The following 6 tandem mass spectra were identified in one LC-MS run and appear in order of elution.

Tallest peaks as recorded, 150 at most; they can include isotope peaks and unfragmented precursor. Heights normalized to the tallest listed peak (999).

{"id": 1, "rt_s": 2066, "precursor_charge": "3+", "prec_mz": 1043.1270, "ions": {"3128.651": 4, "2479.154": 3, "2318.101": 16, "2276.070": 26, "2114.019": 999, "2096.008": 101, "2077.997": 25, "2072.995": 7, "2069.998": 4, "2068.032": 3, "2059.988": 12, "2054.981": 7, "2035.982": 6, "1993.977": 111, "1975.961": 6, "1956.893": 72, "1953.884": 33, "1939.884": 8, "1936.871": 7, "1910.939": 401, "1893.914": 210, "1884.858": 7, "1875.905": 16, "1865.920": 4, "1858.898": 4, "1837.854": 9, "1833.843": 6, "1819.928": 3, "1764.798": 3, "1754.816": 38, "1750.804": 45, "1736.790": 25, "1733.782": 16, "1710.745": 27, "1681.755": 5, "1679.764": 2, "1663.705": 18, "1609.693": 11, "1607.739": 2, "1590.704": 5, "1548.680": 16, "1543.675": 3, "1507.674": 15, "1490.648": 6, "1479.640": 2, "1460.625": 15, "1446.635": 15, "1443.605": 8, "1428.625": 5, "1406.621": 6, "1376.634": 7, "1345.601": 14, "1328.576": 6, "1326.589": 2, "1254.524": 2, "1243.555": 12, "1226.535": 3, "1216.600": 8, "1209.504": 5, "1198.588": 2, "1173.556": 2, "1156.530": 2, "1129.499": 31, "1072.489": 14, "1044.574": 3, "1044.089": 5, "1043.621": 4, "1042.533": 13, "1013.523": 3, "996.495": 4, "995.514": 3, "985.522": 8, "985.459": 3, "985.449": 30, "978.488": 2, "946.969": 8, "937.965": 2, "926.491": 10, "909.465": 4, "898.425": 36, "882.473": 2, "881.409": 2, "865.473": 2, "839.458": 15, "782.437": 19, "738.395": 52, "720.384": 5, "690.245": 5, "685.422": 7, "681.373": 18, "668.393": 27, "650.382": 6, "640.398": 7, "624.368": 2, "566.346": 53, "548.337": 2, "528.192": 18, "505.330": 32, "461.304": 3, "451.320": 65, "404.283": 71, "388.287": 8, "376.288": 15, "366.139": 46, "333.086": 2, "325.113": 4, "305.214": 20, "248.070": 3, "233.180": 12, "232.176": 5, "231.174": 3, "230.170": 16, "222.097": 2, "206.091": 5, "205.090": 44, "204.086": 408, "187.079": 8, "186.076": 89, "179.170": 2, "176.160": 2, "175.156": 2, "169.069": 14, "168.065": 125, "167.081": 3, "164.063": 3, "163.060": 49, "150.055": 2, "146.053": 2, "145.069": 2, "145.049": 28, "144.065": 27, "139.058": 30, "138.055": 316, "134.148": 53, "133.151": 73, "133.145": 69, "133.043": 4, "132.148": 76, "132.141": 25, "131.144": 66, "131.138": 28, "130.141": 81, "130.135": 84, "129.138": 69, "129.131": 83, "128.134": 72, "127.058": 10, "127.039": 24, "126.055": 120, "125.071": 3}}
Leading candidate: [TMTpro]-VTYN[Glycan:HexNAc2Hex5]GSSC[Carbamidomethyl]GDDK[TMTpro]
P(correct): 0.90
Modified residues: a TMTpro tag on the N-terminus, an N-glycan of composition HexNAc2Hex5 on N4, carbamidomethylation on C8 and a TMTpro tag on K12; Monoisotopic mass: 3126.3566 Da; Precursor error: +0.8 ppm; Explained intensity: 73%; Protein: Lysosome-associated membrane glycoprotein 2 (Lamp2, P17046); Observed mass: 3126.359 Da; Order not fixed by the main ion series: none
Fragment assignments: 2114.019 (Y1) | 204.086 (HexNAc oxonium) | 1910.939 (Y0) | 138.055 (HexNAc fragment oxonium) | 168.065 (HexNAc-2H2O oxonium) | 186.076 (HexNAc-H2O oxonium) | 130.135 (reporter) | 129.131 (reporter) | 130.141 (reporter) | 132.148 (reporter) | 133.151 (reporter) | 128.134 (reporter) | 404.283 (b1) | 133.145 (reporter) | 129.138 (reporter) | 131.144 (reporter) | 451.320 (y1) | 134.148 (reporter) | 566.346 (y2) | 738.395 (y4) | 366.139 (HexHexNAc oxonium) | 205.090 (HexNAc oxonium isotope) | 898.425 (y5) | 505.330 (b2) | 139.058 (HexNAc fragment oxonium isotope) | 985.449 (y6) | 131.138 (reporter) | 144.065 (HexNAc fragment oxonium) | 668.393 (b3) | 132.141 (reporter) | 305.214 (whole tag) | 782.437 (b4) | 528.192 (Hex2HexNAc oxonium) | 681.373 (y3) | 839.458 (b5) | 376.288 (a1) | 1460.625 (b11) | 1507.674 (y11) | 169.069 (HexNAc-2H2O oxonium isotope) | 1345.601 (b10) | 1072.489 (y7) | 1243.555 (y9) | 187.079 (HexNAc-H2O oxonium isotope) | 206.091 (HexNAc oxonium 2nd isotope) | 720.384 (y4-H2O) | 133.043 (Imm-C(cam)) | 248.070 (int. SC[Carbamidomethyl]) | 145.069 (HexNAc fragment oxonium isotope) | 548.337 (y2-H2O) | 333.086 (int. C[Carbamidomethyl]GD)

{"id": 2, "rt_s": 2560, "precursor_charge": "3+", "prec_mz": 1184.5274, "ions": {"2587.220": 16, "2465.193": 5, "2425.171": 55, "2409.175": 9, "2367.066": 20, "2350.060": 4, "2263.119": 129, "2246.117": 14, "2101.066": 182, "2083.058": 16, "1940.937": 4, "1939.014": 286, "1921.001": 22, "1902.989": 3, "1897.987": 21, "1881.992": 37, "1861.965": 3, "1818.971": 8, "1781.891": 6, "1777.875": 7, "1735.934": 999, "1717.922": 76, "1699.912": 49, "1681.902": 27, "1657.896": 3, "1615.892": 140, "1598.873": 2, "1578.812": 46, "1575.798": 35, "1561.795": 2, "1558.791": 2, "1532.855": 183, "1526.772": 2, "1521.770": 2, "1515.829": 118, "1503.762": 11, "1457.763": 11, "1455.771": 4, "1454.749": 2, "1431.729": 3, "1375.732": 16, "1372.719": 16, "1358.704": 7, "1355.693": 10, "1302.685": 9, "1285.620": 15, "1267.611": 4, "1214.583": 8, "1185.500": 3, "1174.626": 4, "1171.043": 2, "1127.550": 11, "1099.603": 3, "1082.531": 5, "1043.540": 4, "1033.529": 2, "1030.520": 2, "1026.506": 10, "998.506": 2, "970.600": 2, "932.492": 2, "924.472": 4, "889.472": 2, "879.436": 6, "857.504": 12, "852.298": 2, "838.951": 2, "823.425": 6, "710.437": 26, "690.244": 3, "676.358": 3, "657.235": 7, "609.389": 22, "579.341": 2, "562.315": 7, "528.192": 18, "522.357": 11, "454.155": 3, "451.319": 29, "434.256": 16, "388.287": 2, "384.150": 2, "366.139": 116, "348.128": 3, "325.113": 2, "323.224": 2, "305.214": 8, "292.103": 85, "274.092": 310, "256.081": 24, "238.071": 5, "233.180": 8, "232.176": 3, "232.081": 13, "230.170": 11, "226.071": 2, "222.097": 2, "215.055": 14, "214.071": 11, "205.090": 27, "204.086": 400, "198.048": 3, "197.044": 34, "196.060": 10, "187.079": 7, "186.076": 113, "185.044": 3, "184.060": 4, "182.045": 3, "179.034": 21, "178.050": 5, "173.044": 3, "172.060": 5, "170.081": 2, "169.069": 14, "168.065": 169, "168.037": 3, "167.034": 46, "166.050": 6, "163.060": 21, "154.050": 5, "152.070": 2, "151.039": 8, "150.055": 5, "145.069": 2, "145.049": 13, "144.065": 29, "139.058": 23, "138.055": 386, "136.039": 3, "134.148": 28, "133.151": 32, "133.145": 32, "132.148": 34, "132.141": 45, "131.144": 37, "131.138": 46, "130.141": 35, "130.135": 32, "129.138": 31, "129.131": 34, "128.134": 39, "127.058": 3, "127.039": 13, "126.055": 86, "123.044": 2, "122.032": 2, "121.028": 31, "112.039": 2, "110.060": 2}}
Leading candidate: [TMTpro]-EQN[Glycan:HexNAc3Hex6Fuc1NeuAc1]FTSAK[TMTpro]
P(correct): 0.90
Modified residues: a TMTpro tag on the N-terminus, an N-glycan of composition HexNAc3Hex6Fuc1NeuAc1 on N3 and a TMTpro tag on K8; Monoisotopic mass: 3550.5575 Da; Precursor error: +0.8 ppm; Explained intensity: 76%; Protein: Leukocyte surface antigen CD47 (Cd47, P97829); Observed mass: 3550.560 Da; Order not fixed by the main ion series: Q2-N3
Fragment assignments: 1735.934 (Y1) | 204.086 (HexNAc oxonium) | 138.055 (HexNAc fragment oxonium) | 274.092 (NeuAc-H2O oxonium) | 1939.014 (Y2) | 1532.855 (Y0) | 2101.066 (Y3) | 168.065 (HexNAc-2H2O oxonium) | 2263.119 (Y4) | 366.139 (HexHexNAc oxonium) | 186.076 (HexNAc-H2O oxonium) | 292.103 (NeuAc oxonium) | 2425.171 (Y5) | 131.138 (reporter) | 132.141 (reporter) | 128.134 (reporter) | 1881.992 (Y1+Fuc) | 131.144 (reporter) | 130.141 (reporter) | 129.131 (reporter) | 132.148 (reporter) | 133.145 (reporter) | 130.135 (reporter) | 133.151 (reporter) | 129.138 (reporter) | 451.319 (y1) | 144.065 (HexNAc fragment oxonium) | 134.148 (reporter) | 205.090 (HexNAc oxonium isotope) | 710.437 (y4) | 139.058 (HexNAc fragment oxonium isotope) | 609.389 (y3) | 528.192 (Hex2HexNAc oxonium) | 434.256 (b1) | 169.069 (HexNAc-2H2O oxonium isotope) | 857.504 (y5) | 522.357 (y2) | 305.214 (whole tag) | 187.079 (HexNAc-H2O oxonium isotope) | 145.069 (HexNAc fragment oxonium isotope)

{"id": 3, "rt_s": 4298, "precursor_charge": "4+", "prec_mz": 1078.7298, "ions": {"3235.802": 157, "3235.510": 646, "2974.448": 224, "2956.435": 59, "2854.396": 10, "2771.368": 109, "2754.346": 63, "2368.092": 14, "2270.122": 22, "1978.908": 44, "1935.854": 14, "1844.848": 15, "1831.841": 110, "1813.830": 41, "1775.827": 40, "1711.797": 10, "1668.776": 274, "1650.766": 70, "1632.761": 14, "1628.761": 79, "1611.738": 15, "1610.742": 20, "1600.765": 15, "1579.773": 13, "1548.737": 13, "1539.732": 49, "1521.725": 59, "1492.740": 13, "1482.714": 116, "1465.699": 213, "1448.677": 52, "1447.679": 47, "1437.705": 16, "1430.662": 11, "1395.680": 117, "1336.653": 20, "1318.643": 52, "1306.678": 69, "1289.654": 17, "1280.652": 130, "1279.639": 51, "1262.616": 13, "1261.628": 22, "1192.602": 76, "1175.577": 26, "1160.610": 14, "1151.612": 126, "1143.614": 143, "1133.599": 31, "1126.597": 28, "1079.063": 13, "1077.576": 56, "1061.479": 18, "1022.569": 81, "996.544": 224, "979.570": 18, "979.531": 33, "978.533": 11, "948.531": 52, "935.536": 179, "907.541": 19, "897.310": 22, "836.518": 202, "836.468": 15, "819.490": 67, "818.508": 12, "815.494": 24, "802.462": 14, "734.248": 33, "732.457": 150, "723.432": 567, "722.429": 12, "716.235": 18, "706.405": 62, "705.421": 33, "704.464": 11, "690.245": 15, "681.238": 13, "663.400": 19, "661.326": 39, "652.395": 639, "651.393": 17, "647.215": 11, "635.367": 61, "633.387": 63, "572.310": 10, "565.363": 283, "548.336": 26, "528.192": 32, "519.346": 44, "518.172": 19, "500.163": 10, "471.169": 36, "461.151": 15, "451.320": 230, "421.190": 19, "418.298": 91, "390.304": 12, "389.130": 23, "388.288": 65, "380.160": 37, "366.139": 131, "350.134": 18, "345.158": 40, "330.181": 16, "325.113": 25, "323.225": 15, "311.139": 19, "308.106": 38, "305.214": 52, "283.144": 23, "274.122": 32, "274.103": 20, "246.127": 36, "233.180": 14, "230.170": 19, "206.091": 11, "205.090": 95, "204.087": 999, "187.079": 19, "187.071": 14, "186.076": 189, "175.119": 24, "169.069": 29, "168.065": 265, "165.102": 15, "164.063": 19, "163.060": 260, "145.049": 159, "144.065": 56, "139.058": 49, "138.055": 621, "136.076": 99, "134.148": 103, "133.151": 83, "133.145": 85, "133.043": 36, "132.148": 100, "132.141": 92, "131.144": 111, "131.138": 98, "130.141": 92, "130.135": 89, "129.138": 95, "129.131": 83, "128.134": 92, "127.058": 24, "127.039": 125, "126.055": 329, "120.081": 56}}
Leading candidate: [TMTpro]-ITN[Glycan:HexNAc2Hex7]VSEEDSGEYFC[Carbamidomethyl]LASNK[TMTpro]
P(correct): 0.90
Modified residues: a TMTpro tag on the N-terminus, an N-glycan of composition HexNAc2Hex7 on N3, carbamidomethylation on C14 and a TMTpro tag on K19; Monoisotopic mass: 4310.8902 Da; Precursor error: -0.0 ppm; Explained intensity: 67%; Protein: Neurofascin (Nfasc, P97685); Observed mass: 4310.890 Da; Order not fixed by the main ion series: E7-D8
Fragment assignments: 204.087 (HexNAc oxonium) | 652.395 (y3) | 138.055 (HexNAc fragment oxonium) | 723.432 (y4) | 565.363 (y2) | 168.065 (HexNAc-2H2O oxonium) | 451.320 (y1) | 996.544 (y6) | 2974.448 (Y1) | 1465.699 (b11) | 836.518 (y5) | 186.076 (HexNAc-H2O oxonium) | 732.457 (b4) | 1143.614 (y7) | 366.139 (HexHexNAc oxonium) | 131.144 (reporter) | 2771.368 (Y0) | 134.148 (reporter) | 132.148 (reporter) | 136.076 (Imm-Y) | 131.138 (reporter) | 129.138 (reporter) | 205.090 (HexNAc oxonium isotope) | 128.134 (reporter) | 130.141 (reporter) | 132.141 (reporter) | 418.298 (b1) | 130.135 (reporter) | 133.145 (reporter) | 133.151 (reporter) | 129.131 (reporter) | 1628.761 (b12) | 1192.602 (b8) | 1306.678 (y8) | 819.490 (b5) | 633.387 (b3) | 706.405 (y4-NH3) | 635.367 (y3-NH3) | 120.081 (Imm-F) | 144.065 (HexNAc fragment oxonium) | 948.531 (b6) | 305.214 (whole tag) | 1318.643 (b10-H2O) | 1448.677 (b11-NH3) | 1279.639 (b9) | 139.058 (HexNAc fragment oxonium isotope) | 1447.679 (b11-H2O) | 519.346 (b2) | 345.158 (int. C[Carbamidomethyl]LA) | 1775.827 (b13) | 308.106 (int. FC[Carbamidomethyl]) | 471.169 (int. YFC[Carbamidomethyl]) | 246.127 (int. C[Carbamidomethyl]L-CO) | 133.043 (Imm-C(cam)) | 705.421 (y4-H2O) | 274.122 (int. C[Carbamidomethyl]L) | 528.192 (Hex2HexNAc oxonium) | 169.069 (HexNAc-2H2O oxonium isotope) | 1126.597 (y7-NH3) | 1175.577 (b8-NH3) | 548.336 (y2-NH3) | 389.130 (int. EDSG) | 283.144 (int. YF-CO) | 1261.628 (b9-H2O) | 1610.742 (b12-H2O) | 1336.653 (b10) | 274.103 (int. SGE) | 187.079 (HexNAc-H2O oxonium isotope) | 421.190 (int. FC[Carbamidomethyl]L) | 311.139 (int. YF) | 350.134 (int. GEY) | 1061.479 (y16-NH3²⁺) | 1289.654 (y8-NH3) | 1437.705 (a11) | 1600.765 (a12) | 1611.738 (b12-H2O isotope) | 461.151 (int. SEED) | 187.071 (int. GE) | 704.464 (a4) | 206.091 (HexNAc oxonium 2nd isotope)

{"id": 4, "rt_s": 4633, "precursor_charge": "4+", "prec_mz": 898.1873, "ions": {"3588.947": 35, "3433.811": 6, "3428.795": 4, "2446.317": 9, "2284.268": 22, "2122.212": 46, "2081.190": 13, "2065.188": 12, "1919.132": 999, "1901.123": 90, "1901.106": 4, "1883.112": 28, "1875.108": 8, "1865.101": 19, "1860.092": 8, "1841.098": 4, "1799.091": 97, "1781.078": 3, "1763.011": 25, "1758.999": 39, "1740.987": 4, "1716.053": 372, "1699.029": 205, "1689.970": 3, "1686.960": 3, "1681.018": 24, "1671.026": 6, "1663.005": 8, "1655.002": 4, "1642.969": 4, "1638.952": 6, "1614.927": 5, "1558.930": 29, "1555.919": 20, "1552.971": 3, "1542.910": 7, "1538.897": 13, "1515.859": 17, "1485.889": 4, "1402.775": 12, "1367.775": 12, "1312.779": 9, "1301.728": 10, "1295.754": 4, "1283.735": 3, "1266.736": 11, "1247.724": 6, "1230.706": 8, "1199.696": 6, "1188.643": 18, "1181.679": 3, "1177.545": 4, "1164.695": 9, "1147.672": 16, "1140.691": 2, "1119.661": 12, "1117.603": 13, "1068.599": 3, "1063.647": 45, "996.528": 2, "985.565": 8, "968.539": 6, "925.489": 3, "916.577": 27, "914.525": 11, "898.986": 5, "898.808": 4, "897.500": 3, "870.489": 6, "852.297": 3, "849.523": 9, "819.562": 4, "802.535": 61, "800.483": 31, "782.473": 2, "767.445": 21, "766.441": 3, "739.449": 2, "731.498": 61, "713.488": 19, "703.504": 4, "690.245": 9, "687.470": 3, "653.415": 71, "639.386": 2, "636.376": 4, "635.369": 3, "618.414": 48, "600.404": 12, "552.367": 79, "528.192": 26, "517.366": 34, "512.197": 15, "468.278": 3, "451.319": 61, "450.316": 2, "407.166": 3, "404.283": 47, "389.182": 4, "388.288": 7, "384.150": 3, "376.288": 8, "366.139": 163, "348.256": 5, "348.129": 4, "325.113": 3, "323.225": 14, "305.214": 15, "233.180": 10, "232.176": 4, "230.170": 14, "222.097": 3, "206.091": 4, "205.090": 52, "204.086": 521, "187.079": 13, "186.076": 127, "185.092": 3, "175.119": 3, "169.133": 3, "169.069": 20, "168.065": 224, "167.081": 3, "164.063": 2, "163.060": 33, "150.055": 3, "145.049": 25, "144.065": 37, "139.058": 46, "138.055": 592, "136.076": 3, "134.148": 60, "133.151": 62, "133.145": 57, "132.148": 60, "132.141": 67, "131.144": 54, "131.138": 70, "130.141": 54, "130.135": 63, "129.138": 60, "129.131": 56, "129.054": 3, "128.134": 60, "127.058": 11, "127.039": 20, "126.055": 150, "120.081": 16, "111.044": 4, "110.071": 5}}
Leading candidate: [TMTpro]-VLTLANFTTK[TMTpro] plus an N-glycan near 1874 Da; its composition is open
P(correct): 0.90
Observed mass: 3588.720 Da
Fragment assignments: 1919.132 (Y1) | 138.055 (HexNAc fragment oxonium) | 204.086 (HexNAc oxonium) | 1716.053 (Y0) | 168.065 (HexNAc-2H2O oxonium) | 366.139 (HexHexNAc oxonium) | 186.076 (HexNAc-H2O oxonium) | 552.367 (y2) | 653.415 (y3) | 131.138 (reporter) | 132.141 (reporter) | 130.135 (reporter) | 133.151 (reporter) | 731.498 (b4) | 451.319 (y1) | 802.535 (b5) | 132.148 (reporter) | 129.138 (reporter) | 128.134 (reporter) | 134.148 (reporter) | 133.145 (reporter) | 129.131 (reporter) | 131.144 (reporter) | 130.141 (reporter) | 205.090 (HexNAc oxonium isotope) | 618.414 (b3) | 404.283 (b1) | 2122.212 (Y2) | 139.058 (HexNAc fragment oxonium isotope) | 1063.647 (b7) | 144.065 (HexNAc fragment oxonium) | 517.366 (b2) | 800.483 (y4) | 916.577 (b6) | 528.192 (Hex2HexNAc oxonium) | 2284.268 (Y3) | 169.069 (HexNAc-2H2O oxonium isotope) | 713.488 (b4-H2O) | 120.081 (Imm-F) | 1147.672 (b8-NH3) | 512.197 (HexHexNAcFuc oxonium) | 305.214 (whole tag) | 187.079 (HexNAc-H2O oxonium isotope) | 600.404 (b3-H2O) | 2065.188 (Y1+Fuc) | 914.525 (y5) | 206.091 (HexNAc oxonium 2nd isotope) | 703.504 (a4) | 782.473 (y4-H2O)

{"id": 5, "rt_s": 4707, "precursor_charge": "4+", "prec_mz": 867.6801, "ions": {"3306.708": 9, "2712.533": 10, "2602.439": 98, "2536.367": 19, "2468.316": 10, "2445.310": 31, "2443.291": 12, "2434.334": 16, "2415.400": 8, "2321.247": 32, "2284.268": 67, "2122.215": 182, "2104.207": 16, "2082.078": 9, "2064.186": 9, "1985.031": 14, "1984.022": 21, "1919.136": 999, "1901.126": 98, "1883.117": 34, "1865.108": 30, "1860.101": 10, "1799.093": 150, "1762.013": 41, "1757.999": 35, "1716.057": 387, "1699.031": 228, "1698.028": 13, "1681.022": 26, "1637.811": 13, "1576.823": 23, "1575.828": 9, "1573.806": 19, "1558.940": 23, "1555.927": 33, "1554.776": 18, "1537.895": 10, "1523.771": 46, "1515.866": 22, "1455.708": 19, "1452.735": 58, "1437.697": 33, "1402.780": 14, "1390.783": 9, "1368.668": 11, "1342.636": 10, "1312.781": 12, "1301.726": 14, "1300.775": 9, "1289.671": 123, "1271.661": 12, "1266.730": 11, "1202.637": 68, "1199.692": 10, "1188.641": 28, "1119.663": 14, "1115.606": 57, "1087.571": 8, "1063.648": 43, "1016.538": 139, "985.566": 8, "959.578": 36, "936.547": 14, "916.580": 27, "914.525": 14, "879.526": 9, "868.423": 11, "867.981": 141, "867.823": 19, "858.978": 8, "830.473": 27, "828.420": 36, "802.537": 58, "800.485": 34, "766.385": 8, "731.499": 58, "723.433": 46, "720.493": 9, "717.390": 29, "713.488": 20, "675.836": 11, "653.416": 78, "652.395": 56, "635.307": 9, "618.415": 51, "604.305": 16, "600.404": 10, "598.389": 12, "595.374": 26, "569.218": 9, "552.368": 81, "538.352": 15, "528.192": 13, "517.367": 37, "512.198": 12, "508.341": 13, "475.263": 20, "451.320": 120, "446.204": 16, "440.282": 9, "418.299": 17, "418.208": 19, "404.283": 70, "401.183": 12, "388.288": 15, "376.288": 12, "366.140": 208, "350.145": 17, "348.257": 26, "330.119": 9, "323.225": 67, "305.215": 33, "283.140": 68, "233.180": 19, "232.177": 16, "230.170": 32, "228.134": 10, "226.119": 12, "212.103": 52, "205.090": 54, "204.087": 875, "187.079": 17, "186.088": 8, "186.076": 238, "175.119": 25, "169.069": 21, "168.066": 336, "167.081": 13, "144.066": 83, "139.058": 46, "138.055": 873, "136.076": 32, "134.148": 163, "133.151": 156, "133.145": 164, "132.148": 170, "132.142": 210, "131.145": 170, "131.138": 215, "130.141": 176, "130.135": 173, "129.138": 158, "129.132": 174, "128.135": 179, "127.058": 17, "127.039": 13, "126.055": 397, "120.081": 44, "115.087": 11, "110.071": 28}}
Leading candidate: [TMTpro]-VLTLANFTTK[TMTpro] carrying about 1752 Da of N-glycan of unsettled composition
P(correct): 0.90
Observed mass: 3466.691 Da
Fragment assignments: 1919.136 (Y1) | 204.087 (HexNAc oxonium) | 138.055 (HexNAc fragment oxonium) | 1716.057 (Y0) | 168.066 (HexNAc-2H2O oxonium) | 186.076 (HexNAc-H2O oxonium) | 131.138 (reporter) | 132.142 (reporter) | 366.140 (HexHexNAc oxonium) | 2122.215 (Y2) | 128.135 (reporter) | 130.141 (reporter) | 129.132 (reporter) | 130.135 (reporter) | 131.145 (reporter) | 132.148 (reporter) | 133.145 (reporter) | 134.148 (reporter) | 129.138 (reporter) | 133.151 (reporter) | 451.320 (y1) | 144.066 (HexNAc fragment oxonium) | 552.368 (y2) | 653.416 (y3) | 404.283 (b1) | 2284.268 (Y3) | 731.499 (b4) | 802.537 (b5) | 205.090 (HexNAc oxonium isotope) | 618.415 (b3) | 139.058 (HexNAc fragment oxonium isotope) | 120.081 (Imm-F) | 1063.648 (b7) | 517.367 (b2) | 800.485 (y4) | 305.215 (whole tag) | 916.580 (b6) | 169.069 (HexNAc-2H2O oxonium isotope) | 713.488 (b4-H2O) | 187.079 (HexNAc-H2O oxonium isotope) | 914.525 (y5) | 528.192 (Hex2HexNAc oxonium) | 376.288 (a1) | 1312.781 (y9) | 186.088 (int. AN)

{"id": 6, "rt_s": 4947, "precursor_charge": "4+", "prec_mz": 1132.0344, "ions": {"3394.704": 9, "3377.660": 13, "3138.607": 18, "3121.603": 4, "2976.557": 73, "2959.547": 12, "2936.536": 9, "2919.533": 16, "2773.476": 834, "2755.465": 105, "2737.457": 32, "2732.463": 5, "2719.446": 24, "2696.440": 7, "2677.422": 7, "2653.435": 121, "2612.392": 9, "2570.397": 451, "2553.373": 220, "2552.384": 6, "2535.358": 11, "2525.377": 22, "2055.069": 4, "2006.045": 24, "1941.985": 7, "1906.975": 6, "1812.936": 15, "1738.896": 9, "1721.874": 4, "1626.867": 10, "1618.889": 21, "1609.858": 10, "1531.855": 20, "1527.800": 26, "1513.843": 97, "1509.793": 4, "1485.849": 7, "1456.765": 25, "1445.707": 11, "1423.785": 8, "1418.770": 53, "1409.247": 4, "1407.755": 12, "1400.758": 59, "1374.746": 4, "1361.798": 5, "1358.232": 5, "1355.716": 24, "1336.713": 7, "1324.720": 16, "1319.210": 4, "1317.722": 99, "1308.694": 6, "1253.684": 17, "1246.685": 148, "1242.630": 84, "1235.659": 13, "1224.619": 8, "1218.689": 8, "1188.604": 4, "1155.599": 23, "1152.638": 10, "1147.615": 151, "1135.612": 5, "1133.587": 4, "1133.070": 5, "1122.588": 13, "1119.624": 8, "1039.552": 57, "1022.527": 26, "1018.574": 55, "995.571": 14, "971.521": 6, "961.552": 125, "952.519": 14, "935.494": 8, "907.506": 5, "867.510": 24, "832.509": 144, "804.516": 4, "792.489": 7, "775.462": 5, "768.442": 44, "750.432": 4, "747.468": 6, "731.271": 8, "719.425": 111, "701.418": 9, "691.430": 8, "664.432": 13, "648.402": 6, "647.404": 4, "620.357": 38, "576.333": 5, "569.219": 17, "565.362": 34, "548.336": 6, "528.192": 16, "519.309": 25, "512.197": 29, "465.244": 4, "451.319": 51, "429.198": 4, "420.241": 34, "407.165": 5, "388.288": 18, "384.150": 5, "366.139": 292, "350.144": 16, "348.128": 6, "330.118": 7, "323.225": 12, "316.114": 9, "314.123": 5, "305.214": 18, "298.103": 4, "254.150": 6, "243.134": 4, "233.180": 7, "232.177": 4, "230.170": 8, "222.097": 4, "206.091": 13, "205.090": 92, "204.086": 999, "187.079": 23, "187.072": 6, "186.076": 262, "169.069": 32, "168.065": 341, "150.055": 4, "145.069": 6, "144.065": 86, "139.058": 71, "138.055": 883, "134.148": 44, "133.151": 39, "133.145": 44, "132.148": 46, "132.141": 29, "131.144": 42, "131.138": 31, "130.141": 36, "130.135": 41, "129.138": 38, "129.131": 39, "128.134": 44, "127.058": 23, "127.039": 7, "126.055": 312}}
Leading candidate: [TMTpro]-DVTVIEGEVATISC[Carbamidomethyl]QVNK[TMTpro] carrying about 1955 Da of N-glycan of unsettled composition
P(correct): 0.90
Observed mass: 4524.108 Da
Fragment assignments: 204.086 (HexNAc oxonium) | 138.055 (HexNAc fragment oxonium) | 2773.476 (Y1) | 2570.397 (Y0) | 168.065 (HexNAc-2H2O oxonium) | 366.139 (HexHexNAc oxonium) | 186.076 (HexNAc-H2O oxonium) | 1147.615 (b8) | 1246.685 (b9) | 832.509 (b5) | 961.552 (b6) | 719.425 (b4) | 1317.722 (b10) | 1513.843 (b12-H2O) | 205.090 (HexNAc oxonium isotope) | 144.065 (HexNAc fragment oxonium) | 2976.557 (Y2) | 139.058 (HexNAc fragment oxonium isotope) | 1400.758 (b11-H2O) | 1039.552 (y6) | 1018.574 (b7) | 1418.770 (b11) | 451.319 (y1) | 132.148 (reporter) | 128.134 (reporter) | 133.145 (reporter) | 134.148 (reporter) | 131.144 (reporter) | 130.135 (reporter) | 129.131 (reporter) | 133.151 (reporter) | 129.138 (reporter) | 620.357 (b3) | 130.141 (reporter) | 420.241 (b1) | 565.362 (y2) | 169.069 (HexNAc-2H2O oxonium isotope) | 131.138 (reporter) | 132.141 (reporter) | 1022.527 (y6-NH3) | 519.309 (b2) | 2006.045 (b16) | 187.079 (HexNAc-H2O oxonium isotope) | 1618.889 (b13) | 1531.855 (b12) | 305.214 (whole tag) | 3138.607 (Y3) | 1253.684 (y8) | 528.192 (Hex2HexNAc oxonium) | 1324.720 (y9) | 952.519 (y5) | 206.091 (HexNAc oxonium 2nd isotope) | 664.432 (y3) | 1609.858 (y12) | 316.114 (int. EGE) | 1119.624 (a8) | 1218.689 (a9) | 691.430 (a4) | 187.072 (int. EG) | 145.069 (HexNAc fragment oxonium isotope) | 298.103 (int. EGE-H2O) | 243.134 (int. IE) | 429.198 (int. IEGE) | 804.516 (a5)

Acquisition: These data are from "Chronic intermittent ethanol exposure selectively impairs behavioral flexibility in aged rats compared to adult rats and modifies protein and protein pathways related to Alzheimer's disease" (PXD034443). Organism: Rattus norvegicus. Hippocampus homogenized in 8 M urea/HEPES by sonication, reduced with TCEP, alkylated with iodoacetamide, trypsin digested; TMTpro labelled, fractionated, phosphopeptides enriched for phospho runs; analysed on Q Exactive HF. Conditions of this sample: material: hippocampus; time: aged (70 weeks old at start); tmt mix: ethanol gavage and water gavage rats; fraction: 19. Proteolysis: trypsin. Data were collected on Q Exactive HF.